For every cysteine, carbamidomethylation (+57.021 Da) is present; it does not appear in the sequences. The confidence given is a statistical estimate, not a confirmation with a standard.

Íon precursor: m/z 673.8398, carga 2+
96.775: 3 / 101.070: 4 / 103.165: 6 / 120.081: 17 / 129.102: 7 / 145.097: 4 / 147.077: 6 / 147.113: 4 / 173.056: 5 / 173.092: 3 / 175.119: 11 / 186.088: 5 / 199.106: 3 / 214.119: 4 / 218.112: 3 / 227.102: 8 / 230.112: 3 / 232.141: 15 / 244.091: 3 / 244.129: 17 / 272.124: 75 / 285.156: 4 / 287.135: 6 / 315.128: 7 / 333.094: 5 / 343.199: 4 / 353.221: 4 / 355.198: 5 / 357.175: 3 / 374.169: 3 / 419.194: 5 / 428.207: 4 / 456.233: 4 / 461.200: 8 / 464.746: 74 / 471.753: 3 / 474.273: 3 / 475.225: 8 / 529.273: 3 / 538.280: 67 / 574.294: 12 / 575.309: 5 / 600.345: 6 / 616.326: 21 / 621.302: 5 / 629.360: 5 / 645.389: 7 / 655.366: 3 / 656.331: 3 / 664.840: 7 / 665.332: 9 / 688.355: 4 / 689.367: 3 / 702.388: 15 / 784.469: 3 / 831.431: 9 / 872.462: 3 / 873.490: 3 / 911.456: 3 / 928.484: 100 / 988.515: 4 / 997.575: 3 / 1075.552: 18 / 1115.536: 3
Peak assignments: 175.119 is y1 | 232.141 is y2 | 475.225 is y4 | 574.294 is y5 | 702.388 is y6 | 831.431 is y7 | 928.484 is y8 | 464.746 is y8++ | 1075.552 is y9 | 538.280 is y9++ | 616.326 is y11++ | 173.056 is b2 | 272.124 is b3 | 419.194 is b4 | 1115.536 is b10 | 911.456 is y8-NH3 | 456.233 is y8-NH3++ | 529.273 is y9-H2O++ | 244.129 is a3 | 665.332 is prec-NH3++ | 199.106 is int. PE-CO | 214.119 is int. VN | 227.102 is int. PE | 244.091 is int. NE | 355.198 is int. PEK | 374.169 is int. FPE | 120.081 is imm. F
Peptide matches:
#1 DGVFPEKVNEGR (prob. 99%)
Modifications: none | Formula: C58H91N17O20 | Calculated mass: 1345.6626 Da | Precursor mass error: +1.8 ppm | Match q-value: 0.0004 | Measured neutral mass: 1345.665 Da | Order taken from the database: N9-E10

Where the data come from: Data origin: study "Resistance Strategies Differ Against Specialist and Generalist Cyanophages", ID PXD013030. Recorded for this sample: organism: Synechococcus; treatment: cyanophage infection. Proteins were proteolysed with trypsin. Peptides were fragmented with HCD and the spectra were recorded on Q Exactive.